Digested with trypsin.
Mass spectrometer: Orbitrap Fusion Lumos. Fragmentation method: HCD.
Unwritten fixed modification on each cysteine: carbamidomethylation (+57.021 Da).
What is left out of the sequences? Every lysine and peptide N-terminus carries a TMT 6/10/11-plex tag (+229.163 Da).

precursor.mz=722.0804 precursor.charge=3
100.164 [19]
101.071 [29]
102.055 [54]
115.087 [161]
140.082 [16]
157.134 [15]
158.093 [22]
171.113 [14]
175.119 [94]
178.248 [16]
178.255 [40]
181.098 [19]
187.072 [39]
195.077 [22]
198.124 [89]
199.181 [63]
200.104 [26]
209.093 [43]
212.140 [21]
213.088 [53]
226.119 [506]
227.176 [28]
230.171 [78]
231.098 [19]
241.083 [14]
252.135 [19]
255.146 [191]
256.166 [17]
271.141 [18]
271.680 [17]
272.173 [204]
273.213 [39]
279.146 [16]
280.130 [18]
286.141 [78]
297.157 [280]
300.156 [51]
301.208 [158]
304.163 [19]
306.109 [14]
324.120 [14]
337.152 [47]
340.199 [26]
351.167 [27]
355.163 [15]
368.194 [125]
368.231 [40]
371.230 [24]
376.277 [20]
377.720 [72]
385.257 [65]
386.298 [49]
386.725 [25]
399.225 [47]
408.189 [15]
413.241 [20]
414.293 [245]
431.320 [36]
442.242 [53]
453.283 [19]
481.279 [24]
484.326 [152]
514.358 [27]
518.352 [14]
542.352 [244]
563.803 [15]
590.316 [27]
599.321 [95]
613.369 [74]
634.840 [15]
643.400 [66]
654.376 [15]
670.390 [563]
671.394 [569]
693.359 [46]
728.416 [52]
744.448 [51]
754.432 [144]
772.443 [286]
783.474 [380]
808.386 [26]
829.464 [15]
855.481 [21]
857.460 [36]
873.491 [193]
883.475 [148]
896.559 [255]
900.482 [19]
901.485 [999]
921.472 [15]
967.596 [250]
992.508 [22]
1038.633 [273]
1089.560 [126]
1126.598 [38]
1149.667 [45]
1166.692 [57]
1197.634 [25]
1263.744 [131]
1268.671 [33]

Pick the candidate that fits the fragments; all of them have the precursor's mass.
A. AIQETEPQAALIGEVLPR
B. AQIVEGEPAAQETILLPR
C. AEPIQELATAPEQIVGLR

Chosen: A (AIQETEPQAALIGEVLPR).

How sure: 0.99
Ion assignments: {"y1": 175.119, "y2": 272.173, "y3": 385.257, "y4": 484.326, "y5": 613.369, "y6": 670.390, "y7": 783.474, "y8": 896.559, "y9": 967.596, "y10": 1038.633, "y11": 1166.692, "y12": 1263.744, "b1": 301.208, "b2": 414.293, "b3": 542.352, "b4": 671.394, "b5": 772.443, "b6": 901.485, "b8": 1126.598, "b9": 1197.634, "b10": 1268.671, "y1-NH3": 158.093, "y2-NH3": 255.146, "y3-NH3": 368.231, "y11-NH3": 1149.667, "b5-H2O": 754.432, "b6-H2O": 883.475, "a1": 273.213, "a2": 386.298, "a3": 514.358, "a4": 643.400, "a5": 744.448, "a6": 873.491, "int IG": 171.113, "int GE": 187.072, "int PQ-CO": 198.124, "int LI-CO": 199.181, "int QA": 200.104, "int ET-H2O": 213.088, "int PQ": 226.119, "int LI": 227.176, "int ET": 231.098, "int AAL": 256.166, "int QAA": 271.141, "int GEV": 286.141, "int PQA": 297.157, "int IGE": 300.156, "int EPQ-H2O": 337.152, "int EPQ": 355.163, "int PQAA": 368.194, "int IGEV": 399.225, "int LIGE": 413.241, "int PQAAL": 481.279, "immonium Q": 101.071, "immonium E": 102.055, "intact tag": 230.171}